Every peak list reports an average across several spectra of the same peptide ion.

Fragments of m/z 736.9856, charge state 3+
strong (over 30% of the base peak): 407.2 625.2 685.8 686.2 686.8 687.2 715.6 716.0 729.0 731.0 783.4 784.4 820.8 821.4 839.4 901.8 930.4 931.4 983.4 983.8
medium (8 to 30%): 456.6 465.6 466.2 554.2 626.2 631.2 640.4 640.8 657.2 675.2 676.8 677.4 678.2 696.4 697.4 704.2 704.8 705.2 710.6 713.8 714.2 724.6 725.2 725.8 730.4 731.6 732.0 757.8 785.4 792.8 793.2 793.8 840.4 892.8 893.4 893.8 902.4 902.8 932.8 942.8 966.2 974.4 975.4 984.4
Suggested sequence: DAHGDEITPEDVM[Oxidation]SAAM[Oxidation]YPK
Confidence in the match: high
Other contenders: none close
Chemical formula: C92H141N23O36S2
Fragment matches: 685.8 [y12++] | 625.2 [b6 or y5] | 839.4 [b8] | 983.4 [b18++] | 783.4 [y7] | 930.4 [y8] | 731.0 [parent-H2O+++] | 407.2 [y3] | 901.8 [b17++] | 931.4 [y8 iso1] | 696.4 [y6] | 792.8 [b15++ or y14++] | 640.4 [b12++] | 713.8 [b13++] | 757.8 [b14++] | 840.4 [b8 iso1] | 554.2 [y4]

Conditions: The origin of the sample is Danio rerio. For these spectra the fragmentation method was CID. Fragment masses are of low resolution, good to about 0.5 m/z.